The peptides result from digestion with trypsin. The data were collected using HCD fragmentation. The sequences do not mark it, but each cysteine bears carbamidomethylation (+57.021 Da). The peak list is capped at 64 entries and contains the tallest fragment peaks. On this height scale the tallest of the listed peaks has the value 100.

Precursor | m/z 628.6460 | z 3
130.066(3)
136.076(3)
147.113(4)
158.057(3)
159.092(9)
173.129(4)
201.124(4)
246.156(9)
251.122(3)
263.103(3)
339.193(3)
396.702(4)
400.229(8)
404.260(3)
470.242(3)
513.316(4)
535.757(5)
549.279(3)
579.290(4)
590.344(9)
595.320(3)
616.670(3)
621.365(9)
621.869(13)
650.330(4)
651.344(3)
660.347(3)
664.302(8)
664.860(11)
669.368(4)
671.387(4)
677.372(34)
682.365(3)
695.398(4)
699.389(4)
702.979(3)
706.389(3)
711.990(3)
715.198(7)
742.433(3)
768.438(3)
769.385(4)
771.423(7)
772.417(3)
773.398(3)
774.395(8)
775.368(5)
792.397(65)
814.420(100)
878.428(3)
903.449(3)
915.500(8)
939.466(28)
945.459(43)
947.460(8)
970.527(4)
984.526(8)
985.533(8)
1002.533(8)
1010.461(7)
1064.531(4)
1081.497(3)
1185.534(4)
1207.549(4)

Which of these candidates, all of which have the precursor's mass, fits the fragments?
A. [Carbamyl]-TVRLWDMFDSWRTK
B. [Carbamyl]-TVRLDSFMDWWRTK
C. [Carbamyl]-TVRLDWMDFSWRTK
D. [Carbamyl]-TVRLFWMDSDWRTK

Option A. The number of matched b and y ions is 17 for A, 5 for B, 13 for C and 7 for D.

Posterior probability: 99%
Peaks accounted for: {"y1": 147.113, "imm(W)": 159.092, "int. FD": 263.103, "y5²⁺": 339.193, "y6²⁺": 396.702, "b3": 400.229, "y3": 404.260, "y7²⁺": 470.242, "b4": 513.316, "y8²⁺": 535.757, "y4": 590.344, "y5-NH3": 660.347, "y5": 677.372, "b5-NH3": 682.365, "b5": 699.389, "y6-H2O": 774.395, "y6-NH3": 775.368, "y6": 792.397, "b6": 814.420, "y7": 939.466, "b7": 945.459, "y9": 1185.534, "b9": 1207.549}